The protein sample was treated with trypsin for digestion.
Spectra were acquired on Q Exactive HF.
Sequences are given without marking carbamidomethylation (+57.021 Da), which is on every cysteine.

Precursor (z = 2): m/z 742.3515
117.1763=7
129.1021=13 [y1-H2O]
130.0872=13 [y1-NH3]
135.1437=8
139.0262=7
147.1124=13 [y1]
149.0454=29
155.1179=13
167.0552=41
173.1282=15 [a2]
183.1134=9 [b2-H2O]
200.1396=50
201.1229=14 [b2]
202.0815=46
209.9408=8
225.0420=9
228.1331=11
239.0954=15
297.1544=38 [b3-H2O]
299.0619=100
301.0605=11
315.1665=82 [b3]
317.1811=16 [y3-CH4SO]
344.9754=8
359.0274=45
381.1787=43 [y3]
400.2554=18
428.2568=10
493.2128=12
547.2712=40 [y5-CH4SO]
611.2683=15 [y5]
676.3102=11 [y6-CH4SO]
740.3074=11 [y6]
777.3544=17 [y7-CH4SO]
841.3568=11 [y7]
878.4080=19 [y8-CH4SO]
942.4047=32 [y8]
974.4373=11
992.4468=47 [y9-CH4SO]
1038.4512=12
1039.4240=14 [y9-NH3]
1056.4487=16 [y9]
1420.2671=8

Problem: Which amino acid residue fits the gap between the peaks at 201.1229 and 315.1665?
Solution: Gap of 114.0436 observed, consistent with residue mass 114.0429 for asparagine (N).

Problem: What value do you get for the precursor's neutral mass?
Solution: The neutral mass is 1482.688 Da, from (m/z − 1.00728) × 2.

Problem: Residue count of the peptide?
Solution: The peptide is 13 residues long.

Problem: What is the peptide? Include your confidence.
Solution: LSNLNTTETESM(+15.99)K (prob. 0.99)

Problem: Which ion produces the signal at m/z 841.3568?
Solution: m/z 841.3568 corresponds to y7, i.e. the last 7 residues (TETESMK), charge 1+.

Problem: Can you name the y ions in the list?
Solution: y1, y3, y5, y6, y7, y8 and y9.

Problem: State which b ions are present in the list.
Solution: b2 and b3.